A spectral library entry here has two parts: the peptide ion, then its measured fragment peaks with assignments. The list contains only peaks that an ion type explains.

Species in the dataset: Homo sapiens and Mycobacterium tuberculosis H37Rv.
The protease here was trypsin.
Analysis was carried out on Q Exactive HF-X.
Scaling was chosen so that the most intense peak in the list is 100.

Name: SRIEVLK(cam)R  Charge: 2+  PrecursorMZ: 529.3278
102.0550 / 13% <imm E>
112.0870 / 11% <imm R-NH3>
157.1080 / 6% <y1-H2O>
158.0920 / 10% <y1-NH3>
175.1190 / 100% <y1>
227.1140 / 66% <b2-NH3>
244.1410 / 17% <b2>
343.2090 / 21% <y2-NH3>
357.2230 / 5% <b3>
360.2360 / 6% <y2>
407.7600 / 7% <y6²⁺>
469.2400 / 9% <b4-NH3>
473.3200 / 11% <y3>
477.2980 / 14% <y7-NH3²⁺>
486.2670 / 21% <b4>
498.3030 / 10% <internal-RIEV>
520.3220 / 11% <prec-H2O²⁺>
520.8150 / 80% <prec-NH3²⁺>
572.3870 / 24% <y4>
585.3350 / 14% <b5>
670.4260 / 5% <a6>
698.4190 / 25% <b6>
701.4310 / 34% <y5>
814.5140 / 54% <y6>
883.5380 / 38% <b7>
Estimated probability: 90%